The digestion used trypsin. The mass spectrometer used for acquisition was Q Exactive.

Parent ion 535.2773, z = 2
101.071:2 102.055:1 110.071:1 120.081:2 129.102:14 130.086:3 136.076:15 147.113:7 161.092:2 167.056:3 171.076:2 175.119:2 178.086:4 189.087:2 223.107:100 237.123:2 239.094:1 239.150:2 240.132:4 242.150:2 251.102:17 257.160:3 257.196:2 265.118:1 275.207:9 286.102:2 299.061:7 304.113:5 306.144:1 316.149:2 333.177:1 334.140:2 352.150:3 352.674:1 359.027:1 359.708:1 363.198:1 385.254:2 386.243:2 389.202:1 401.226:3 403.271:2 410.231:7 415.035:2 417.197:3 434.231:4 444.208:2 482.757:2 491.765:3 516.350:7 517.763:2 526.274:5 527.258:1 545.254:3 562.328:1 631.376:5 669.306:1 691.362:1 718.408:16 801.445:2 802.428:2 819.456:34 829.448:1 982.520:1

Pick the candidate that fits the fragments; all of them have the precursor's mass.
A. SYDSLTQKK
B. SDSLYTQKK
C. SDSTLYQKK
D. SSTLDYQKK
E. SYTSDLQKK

E.

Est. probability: 99%
Matched peaks:
  223.107 a(2)+
  819.456 y(7)+
  251.102 b(2)+
  718.408 y(6)+
  136.076 Imm-Y
  129.102 y(1)-H2O+
  275.207 y(2)+
  147.113 y(1)+
  410.231 y(7)++
  516.350 y(4)+
  526.274 prec-H2O++
  304.113 internal-TSD
  631.376 y(5)+
  491.765 y(8)++
  417.197 internal-TSDL
  130.086 y(1)-NH3+
  401.226 y(7)-H2O++
  352.150 b(3)+
  257.160 internal-QK
  801.445 y(7)-H2O+
  386.243 y(3)-NH3+
  101.071 Imm-Q
  802.428 y(7)-NH3+
  385.254 y(3)-H2O+
  482.757 y(8)-H2O++
  237.123 internal-YT-CO
  242.150 internal-LQ
  257.196 y(2)-H2O+
  161.092 internal-TS-CO
  189.087 internal-TS
  316.149 internal-SDL
  444.208 internal-SDLQ
  286.102 internal-TSD-H2O
  171.076 internal-TS-H2O
  334.140 b(3)-H2O+
  265.118 internal-YT
  982.520 y(8)+
  359.708 y(6)++